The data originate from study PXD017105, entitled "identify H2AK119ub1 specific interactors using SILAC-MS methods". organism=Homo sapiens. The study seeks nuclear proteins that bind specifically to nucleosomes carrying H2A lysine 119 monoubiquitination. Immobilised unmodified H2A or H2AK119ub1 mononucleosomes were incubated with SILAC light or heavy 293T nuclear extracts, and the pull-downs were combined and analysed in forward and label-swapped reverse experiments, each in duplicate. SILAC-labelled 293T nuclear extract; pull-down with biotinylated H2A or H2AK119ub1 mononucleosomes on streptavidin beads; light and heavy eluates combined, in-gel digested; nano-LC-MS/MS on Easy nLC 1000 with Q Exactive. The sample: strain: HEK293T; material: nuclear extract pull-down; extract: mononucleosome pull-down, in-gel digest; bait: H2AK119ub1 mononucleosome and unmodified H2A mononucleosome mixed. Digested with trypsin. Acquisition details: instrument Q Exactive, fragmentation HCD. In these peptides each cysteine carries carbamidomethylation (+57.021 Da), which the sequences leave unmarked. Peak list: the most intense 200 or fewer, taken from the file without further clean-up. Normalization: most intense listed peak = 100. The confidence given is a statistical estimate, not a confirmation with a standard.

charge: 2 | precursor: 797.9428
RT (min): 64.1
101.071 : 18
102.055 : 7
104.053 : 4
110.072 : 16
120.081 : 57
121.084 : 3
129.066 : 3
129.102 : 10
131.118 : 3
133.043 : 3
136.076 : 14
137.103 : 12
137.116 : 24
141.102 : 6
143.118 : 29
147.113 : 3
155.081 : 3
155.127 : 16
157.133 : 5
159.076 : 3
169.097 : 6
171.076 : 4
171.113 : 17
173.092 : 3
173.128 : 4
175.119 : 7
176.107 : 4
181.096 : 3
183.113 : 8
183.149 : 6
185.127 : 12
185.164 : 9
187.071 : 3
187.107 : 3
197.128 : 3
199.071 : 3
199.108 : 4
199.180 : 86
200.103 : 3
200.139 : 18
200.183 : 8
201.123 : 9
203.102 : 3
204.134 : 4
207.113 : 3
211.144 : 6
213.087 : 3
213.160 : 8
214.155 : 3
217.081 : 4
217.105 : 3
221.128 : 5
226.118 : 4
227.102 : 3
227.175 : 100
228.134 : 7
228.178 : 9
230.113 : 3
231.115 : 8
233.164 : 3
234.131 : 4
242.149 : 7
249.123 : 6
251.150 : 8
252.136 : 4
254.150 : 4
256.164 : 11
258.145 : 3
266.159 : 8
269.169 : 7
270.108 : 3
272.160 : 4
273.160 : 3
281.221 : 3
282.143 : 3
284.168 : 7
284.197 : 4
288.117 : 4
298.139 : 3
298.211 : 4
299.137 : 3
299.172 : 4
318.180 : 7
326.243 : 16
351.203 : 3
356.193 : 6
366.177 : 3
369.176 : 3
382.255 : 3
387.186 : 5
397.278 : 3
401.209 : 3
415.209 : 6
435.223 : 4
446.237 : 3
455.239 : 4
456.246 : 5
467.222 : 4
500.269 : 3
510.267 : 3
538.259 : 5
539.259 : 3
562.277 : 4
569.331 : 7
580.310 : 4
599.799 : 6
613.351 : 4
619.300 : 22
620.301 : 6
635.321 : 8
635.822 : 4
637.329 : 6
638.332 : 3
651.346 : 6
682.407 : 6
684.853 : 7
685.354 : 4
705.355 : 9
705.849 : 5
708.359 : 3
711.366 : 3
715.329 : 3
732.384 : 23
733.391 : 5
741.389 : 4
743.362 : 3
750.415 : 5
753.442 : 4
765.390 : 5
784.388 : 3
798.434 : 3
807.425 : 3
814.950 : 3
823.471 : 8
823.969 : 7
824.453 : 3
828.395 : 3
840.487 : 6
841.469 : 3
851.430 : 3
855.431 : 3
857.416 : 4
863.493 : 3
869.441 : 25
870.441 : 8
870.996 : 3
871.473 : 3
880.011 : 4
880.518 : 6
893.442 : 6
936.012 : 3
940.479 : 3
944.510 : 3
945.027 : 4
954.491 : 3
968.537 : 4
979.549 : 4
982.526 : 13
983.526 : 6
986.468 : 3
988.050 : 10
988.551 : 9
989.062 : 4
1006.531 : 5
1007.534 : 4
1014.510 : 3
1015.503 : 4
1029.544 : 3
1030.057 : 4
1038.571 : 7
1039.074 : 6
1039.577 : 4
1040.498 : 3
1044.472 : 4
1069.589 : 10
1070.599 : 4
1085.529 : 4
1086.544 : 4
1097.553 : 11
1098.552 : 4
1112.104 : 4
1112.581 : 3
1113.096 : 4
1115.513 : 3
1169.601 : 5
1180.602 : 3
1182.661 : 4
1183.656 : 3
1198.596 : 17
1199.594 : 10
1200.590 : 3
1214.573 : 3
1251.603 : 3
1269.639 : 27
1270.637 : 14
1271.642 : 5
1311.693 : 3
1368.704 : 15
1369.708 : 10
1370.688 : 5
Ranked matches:
1. ILVATDIHLGFMEK(+8)	firm, 99%
Modified residues: a heavy SILAC label on K14 | Monoisotopic mass: 1593.8680 Da | Matched intensity: 55% | Cleavages seen: 13 of 13 | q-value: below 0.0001 | Organism: Homo sapiens | Precursor neutral mass: 1593.871 Da | Residues whose order the peaks leave open: none
Explained peaks:
227.18  b2+
199.18  a2+
120.08  immonium F
143.12  internal VA-CO
1269.64  y11+
869.44  y7+
137.12  y1-H2O+
732.38  y6+
619.30  y5+
171.11  internal VA
1198.60  y10+
155.13  y1+
110.07  immonium H
326.24  b3+
1368.70  y12+
1270.64  y11+ 13C
982.53  y8+
1097.55  y9+
1199.59  y10+ 13C
1369.71  y12+ 13C
228.18  b2+ 13C
185.16  internal LV-CO
213.16  internal LV
266.16  y2-H2O+
870.44  y7+ 13C
251.15  internal IH
200.18  a2+ 13C
635.32  y11++
102.06  immonium E
684.85  y12++
318.18  internal LGF
284.17  y2+
983.53  y8+ 13C
415.21  y3+
599.80  y10++
620.30  y5+ 13C
1271.64  y11+ 13C2
387.19  internal VATD
733.39  y6+ 13C
254.15  internal VAT-H2O
1098.55  y9+ 13C
284.20  internal LVA
288.12  internal ATD
104.05  immonium M
272.16  internal VAT
635.82  y11++ 13C
217.08  internal TD
435.22  y7++
741.39  y13++
455.24  internal HLGF
562.28  y4+
467.22  internal TDIH
613.35  b6+
685.35  y12++ 13C
155.08  internal AT-H2O
851.43  y7-H2O+
863.49  b8+
366.18  internal DIH
121.08  immonium F 13C
397.28  b4+
270.11  internal ATD-H2O
1200.59  y10+ 13C2
1180.60  y10-H2O+
173.09  internal AT
199.07  internal TD-H2O